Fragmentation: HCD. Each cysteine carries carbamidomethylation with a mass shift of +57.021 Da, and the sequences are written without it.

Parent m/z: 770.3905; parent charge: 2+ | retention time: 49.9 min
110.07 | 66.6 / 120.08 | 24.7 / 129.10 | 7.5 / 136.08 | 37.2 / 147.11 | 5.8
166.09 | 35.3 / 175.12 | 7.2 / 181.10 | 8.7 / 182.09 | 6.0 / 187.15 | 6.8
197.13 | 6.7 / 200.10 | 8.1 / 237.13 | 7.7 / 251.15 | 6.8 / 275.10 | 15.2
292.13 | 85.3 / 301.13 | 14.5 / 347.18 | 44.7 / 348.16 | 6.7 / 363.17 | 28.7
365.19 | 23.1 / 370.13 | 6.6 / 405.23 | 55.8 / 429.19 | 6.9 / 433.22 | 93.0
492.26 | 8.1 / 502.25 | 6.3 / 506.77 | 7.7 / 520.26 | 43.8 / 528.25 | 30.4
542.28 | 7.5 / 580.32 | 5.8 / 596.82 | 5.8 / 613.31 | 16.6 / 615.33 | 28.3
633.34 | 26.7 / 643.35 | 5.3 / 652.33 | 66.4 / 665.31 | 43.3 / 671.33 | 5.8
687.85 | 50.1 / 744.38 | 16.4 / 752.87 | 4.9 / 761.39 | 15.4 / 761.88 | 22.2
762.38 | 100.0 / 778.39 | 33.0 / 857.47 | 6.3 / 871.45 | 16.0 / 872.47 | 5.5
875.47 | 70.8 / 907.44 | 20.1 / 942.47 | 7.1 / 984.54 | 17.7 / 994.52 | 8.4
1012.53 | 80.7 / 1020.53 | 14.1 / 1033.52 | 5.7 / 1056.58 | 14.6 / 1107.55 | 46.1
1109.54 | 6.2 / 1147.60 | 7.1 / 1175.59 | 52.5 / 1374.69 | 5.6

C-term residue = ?
It is phenylalanine (F).

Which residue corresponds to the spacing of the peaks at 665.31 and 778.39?
With a residue mass of 113.08, leucine or isoleucine (L/I) matches the gap of 113.08.

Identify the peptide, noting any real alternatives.
(-17.03)-QALHSLELHYQAF (confidence 0.99)

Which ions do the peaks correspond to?
y1 (166.09) | y2 (237.13) | y3 (365.19) | y4 (528.25) | y5 (665.31) | y6 (778.39) | y7 (907.44) | y8 (1020.53) | y9 (1107.55) | b4 (433.22) | b5 (520.26) | b6 (633.34) | b7 (762.38) | b8 (875.47) | b9 (1012.53) | b9^2+ (506.77) | b10 (1175.59) | b11^2+ (652.33) | b12 (1374.69) | b12^2+ (687.85) | y3-18 (347.18) | y3-17 (348.16) | b5-18 (502.25) | b6-18 (615.33) | b7-18 (744.38) | b9-18 (994.52) | a4 (405.23) | a5 (492.26) | a10 (1147.60) | precursor-18^2+ (761.39) | precursor-17^2+ (761.88) | QA internal (200.10) | LH internal (251.15) | YQ internal (292.13) | HY internal (301.13) | YQA internal (363.17) | HYQ internal (429.19) | LHYQ internal (542.28) | imm. H (110.07) | imm. F (120.08) | imm. Y (136.08)

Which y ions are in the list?
y1, y2, y3, y4, y5, y6, y7, y8 and y9.

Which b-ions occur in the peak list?
b4, b5, b6, b7, b8, b9, b10, b11 and b12.